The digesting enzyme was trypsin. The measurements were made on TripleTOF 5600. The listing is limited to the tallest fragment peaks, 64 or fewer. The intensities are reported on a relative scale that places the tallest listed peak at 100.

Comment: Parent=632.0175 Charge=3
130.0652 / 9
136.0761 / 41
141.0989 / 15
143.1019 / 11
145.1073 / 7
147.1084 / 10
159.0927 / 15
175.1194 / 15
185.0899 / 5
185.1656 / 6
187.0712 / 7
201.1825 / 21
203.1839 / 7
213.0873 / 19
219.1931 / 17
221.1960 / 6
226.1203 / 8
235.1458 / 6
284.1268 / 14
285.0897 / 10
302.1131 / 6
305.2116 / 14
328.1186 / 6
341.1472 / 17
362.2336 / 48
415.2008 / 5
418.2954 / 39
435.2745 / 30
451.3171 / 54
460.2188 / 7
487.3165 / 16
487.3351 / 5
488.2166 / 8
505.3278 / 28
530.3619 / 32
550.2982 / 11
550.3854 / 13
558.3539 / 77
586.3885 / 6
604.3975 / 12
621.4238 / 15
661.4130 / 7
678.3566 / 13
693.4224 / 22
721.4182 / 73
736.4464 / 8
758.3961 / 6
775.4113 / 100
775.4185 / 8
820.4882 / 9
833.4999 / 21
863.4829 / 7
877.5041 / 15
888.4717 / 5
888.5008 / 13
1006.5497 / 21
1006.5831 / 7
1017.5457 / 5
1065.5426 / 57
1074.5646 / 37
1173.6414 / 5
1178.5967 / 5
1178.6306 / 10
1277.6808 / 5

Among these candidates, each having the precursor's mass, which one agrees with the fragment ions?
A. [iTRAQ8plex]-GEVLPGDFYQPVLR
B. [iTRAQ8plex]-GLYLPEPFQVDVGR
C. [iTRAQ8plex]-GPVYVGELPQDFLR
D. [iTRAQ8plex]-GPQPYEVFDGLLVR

Candidate C. Match counts for b and y ions: 2 for A, 2 for B, 15 for C and 2 for D.

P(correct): 99%
Assignments:
| m/z | ion |
|---|---|
| 136.0761 | immonium Y |
| 175.1194 | y1+ |
| 187.0712 | internal-GE |
| 226.1203 | internal-PQ |
| 305.2116 | intact tag |
| 341.1472 | internal-PQD |
| 362.2336 | b1+ |
| 435.2745 | y3+ |
| 488.2166 | internal-PQDF |
| 530.3619 | a3+ |
| 550.2982 | y4+ |
| 558.3539 | b3+ |
| 678.3566 | y5+ |
| 693.4224 | a4+ |
| 721.4182 | b4+ |
| 758.3961 | y6-NH3+ |
| 775.4113 | y6+ |
| 820.4882 | b5+ |
| 877.5041 | b6+ |
| 888.5008 | y7+ |
| 1006.5497 | b7+ |
| 1017.5457 | y8+ |
| 1074.5646 | y9+ |
| 1173.6414 | y10+ |